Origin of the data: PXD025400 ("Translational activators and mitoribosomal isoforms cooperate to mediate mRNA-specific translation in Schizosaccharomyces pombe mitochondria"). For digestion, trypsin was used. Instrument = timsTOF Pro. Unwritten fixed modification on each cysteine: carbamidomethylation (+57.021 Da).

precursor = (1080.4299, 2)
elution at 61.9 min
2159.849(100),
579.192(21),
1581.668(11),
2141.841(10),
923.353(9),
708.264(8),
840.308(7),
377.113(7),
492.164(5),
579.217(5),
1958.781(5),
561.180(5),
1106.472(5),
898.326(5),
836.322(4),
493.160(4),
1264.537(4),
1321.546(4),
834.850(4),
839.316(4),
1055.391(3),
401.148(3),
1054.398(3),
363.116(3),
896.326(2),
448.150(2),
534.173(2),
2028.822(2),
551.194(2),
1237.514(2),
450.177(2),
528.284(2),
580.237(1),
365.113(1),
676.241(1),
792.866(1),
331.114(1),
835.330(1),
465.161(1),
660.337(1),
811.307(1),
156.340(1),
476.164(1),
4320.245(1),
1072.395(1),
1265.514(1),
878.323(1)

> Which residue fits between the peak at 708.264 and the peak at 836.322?
That is a gap of 128.058, so it matches glutamine (Q) (residue mass 128.059).

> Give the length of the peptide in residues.
The peptide is 18 residues long.

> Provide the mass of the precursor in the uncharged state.
2158.845 Da, found by subtracting 1.00728 from the m/z and multiplying the difference by 2.

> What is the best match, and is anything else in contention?
MACESPYGPIMSQEECDR (confidence 0.99)

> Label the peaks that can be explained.
p 2159.849
b5 579.192
b14 1581.668
y7 923.353
y5 708.264
internal-CES 377.113
b4 492.164
y4 579.217
b5-H2O 561.180
b10 1106.472
y6 836.322
y10 1264.537
y11 1321.546
y14(2+) 834.850
b7 839.316
y8 1054.398
b3 363.116
b8 896.326
internal-ACES 448.150
y17 2028.822
a5 551.194
b11 1237.514
y3 450.177
internal-PYGPI 528.284
b6 676.241
b8-H2O 878.323